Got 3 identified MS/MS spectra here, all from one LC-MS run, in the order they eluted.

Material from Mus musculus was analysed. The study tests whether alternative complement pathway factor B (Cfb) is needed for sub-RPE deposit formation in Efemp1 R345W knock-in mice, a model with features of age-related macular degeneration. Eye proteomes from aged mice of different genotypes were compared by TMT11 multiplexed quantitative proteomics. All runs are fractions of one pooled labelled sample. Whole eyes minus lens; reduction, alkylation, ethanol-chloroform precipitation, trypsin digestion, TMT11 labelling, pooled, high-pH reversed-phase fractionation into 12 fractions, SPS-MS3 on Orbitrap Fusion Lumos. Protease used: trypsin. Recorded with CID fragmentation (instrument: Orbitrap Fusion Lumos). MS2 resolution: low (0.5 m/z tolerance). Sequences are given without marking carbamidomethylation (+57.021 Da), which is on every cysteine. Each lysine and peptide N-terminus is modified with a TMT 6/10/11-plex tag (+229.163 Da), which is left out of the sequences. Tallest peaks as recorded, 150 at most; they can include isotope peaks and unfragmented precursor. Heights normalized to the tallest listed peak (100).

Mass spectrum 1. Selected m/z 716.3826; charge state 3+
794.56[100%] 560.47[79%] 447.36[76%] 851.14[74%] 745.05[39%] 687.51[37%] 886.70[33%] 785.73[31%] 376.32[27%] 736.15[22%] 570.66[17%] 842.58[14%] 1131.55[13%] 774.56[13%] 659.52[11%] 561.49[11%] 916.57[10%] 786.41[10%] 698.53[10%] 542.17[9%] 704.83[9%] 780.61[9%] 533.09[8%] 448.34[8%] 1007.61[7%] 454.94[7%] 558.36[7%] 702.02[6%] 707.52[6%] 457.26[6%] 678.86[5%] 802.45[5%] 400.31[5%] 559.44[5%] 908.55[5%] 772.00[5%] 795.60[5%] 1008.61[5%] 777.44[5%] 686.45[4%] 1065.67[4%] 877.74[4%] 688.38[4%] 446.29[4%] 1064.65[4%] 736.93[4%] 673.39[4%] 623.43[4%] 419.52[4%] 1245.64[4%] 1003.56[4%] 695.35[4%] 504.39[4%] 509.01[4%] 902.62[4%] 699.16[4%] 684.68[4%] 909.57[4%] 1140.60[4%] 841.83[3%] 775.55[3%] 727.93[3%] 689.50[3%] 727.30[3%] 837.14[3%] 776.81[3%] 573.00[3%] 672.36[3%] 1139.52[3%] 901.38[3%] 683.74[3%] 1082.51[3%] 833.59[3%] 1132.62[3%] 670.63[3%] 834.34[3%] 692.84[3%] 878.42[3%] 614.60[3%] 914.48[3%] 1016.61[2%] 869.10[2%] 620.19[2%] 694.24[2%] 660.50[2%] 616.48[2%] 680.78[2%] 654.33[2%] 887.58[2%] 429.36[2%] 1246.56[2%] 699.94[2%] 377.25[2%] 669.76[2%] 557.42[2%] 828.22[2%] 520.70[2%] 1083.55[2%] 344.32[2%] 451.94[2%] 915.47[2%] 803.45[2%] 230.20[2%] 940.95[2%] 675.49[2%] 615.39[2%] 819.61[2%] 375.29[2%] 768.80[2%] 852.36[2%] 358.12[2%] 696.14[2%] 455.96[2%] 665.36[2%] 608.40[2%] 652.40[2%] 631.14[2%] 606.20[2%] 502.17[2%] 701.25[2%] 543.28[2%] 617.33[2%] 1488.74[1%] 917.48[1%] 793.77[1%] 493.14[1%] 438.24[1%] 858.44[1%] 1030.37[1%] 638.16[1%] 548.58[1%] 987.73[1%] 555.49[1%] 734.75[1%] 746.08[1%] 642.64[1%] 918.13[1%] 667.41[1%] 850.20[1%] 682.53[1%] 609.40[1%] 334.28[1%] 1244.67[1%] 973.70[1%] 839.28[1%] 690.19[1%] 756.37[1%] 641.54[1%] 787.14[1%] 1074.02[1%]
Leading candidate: NLTEDNSQNQDVIAK 0.99
Backbone bonds with an ion: 12 of 14
Precursor neutral mass: 2146.126 Da
Peak assignments:
mz,ion
376.32,y1
377.25,y1 13C
447.36,y2
448.34,y2 13C
457.26,b2
509.01,y7^2
558.36,b3
560.47,y3
561.49,y3 13C
573.00,y8^2
616.48,y9^2
623.43,b9^2
659.52,y4
660.50,y4 13C
673.39,y10^2
687.51,b10^2 or b4
736.15,b11-H2O^2
745.05,b11^2
774.56,y5
775.55,y5 13C
785.73,b12-H2O^2
786.41,y12-H2O^2
794.56,b12^2
802.45,b5
803.45,b5 13C
851.14,b13^2
886.70,b14^2
916.57,b6
917.48,b6 13C
1003.56,b7
1016.61,y7
1131.55,b8
1132.62,b8 13C
1245.64,b9
1246.56,b9 13C

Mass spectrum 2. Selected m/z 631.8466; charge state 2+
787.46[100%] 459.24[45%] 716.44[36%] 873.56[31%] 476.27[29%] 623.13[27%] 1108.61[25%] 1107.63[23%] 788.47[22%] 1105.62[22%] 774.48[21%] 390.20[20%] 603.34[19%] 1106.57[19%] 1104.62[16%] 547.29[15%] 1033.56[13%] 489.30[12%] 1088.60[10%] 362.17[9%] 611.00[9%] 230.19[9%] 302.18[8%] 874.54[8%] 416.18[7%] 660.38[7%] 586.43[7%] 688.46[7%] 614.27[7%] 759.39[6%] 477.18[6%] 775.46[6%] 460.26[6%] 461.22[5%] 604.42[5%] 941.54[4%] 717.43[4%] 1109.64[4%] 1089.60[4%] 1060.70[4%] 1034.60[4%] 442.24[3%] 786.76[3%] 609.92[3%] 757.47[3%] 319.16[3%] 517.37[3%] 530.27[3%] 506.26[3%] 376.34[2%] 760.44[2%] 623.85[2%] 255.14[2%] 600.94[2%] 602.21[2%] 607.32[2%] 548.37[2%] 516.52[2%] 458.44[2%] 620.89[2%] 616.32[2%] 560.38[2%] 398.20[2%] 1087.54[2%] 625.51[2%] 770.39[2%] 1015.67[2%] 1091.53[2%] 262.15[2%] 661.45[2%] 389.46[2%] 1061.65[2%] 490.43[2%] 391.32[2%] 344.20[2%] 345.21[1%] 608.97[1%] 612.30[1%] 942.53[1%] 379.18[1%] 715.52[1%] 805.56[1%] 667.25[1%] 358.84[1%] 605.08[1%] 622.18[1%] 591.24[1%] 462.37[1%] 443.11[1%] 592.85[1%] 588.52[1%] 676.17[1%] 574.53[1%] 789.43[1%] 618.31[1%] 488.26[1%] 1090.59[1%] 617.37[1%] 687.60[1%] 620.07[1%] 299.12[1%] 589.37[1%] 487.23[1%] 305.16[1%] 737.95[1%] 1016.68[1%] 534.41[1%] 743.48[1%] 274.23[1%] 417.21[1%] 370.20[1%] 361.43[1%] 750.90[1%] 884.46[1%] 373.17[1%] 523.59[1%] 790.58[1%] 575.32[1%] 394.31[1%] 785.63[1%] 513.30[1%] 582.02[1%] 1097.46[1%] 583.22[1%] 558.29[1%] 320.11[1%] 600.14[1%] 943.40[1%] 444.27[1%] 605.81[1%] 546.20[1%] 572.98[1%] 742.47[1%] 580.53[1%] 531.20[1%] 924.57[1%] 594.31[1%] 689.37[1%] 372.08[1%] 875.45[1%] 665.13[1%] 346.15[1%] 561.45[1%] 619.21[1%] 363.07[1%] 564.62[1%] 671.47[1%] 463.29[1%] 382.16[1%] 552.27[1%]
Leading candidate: CVNLAPGFR 0.99
Backbone bonds with an ion: 7 of 8
Precursor neutral mass: 1261.679 Da
Peak assignments:
mz,ion
362.17,a1 or y3-NH3
390.20,b1
391.32,b1 13C
459.24,y4-NH3
460.26,y4-NH3 13C
476.27,y4
477.18,y4 13C
489.30,b2
490.43,b2 13C
530.27,y5-NH3
531.20,y5-NH3 13C
547.29,y5
548.37,y5 13C
586.43,b3-NH3
603.34,b3
604.42,b3 13C
623.13,precursor-H2O^2
660.38,y6
661.45,y6 13C
688.46,a4
716.44,b4
717.43,b4 13C
757.47,y7-NH3
774.48,y7
775.46,y7 13C
787.46,b5
788.47,b5 13C
873.56,y8
874.54,y8 13C
941.54,b7
942.53,b7 13C
1060.70,a8
1088.60,b8
1089.60,b8 13C

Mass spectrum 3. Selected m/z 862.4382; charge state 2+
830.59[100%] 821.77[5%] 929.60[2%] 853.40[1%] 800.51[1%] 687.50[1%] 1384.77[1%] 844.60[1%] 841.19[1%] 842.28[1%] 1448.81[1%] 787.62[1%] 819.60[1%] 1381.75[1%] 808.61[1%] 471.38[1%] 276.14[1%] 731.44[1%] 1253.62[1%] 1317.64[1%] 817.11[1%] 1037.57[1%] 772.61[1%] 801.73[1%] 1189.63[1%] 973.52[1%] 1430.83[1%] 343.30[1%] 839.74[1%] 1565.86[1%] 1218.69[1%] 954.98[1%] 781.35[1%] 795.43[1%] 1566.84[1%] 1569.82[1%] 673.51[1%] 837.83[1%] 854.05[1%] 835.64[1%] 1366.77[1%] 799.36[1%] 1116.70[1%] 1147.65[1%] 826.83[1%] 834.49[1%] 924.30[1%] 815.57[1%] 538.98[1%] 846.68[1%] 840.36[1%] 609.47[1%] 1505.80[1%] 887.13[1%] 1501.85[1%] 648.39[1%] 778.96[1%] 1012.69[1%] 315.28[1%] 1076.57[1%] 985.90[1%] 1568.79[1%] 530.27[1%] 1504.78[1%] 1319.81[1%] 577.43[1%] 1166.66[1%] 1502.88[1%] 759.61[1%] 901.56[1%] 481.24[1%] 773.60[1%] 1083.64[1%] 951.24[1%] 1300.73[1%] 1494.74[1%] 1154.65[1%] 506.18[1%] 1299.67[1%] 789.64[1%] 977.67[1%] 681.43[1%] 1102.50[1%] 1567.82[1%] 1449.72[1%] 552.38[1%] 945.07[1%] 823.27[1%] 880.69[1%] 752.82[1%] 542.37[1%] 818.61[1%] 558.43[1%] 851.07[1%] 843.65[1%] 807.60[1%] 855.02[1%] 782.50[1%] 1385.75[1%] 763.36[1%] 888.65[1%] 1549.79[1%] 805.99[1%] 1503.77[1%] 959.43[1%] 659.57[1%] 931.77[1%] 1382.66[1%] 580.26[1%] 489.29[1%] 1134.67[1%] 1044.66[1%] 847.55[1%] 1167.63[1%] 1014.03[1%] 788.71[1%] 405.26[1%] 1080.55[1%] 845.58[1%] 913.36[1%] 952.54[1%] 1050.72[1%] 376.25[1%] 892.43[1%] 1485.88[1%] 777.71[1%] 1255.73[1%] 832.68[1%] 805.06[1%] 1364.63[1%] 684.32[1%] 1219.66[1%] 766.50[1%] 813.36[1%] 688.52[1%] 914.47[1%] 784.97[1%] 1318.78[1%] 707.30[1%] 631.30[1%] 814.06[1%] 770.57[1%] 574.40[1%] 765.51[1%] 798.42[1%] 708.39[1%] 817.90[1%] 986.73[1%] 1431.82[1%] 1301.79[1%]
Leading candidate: LQSEIEM(ox)AATETR 0.90
Backbone bonds with an ion: 0 of 12
Precursor neutral mass: 1722.862 Da
Peak assignments: none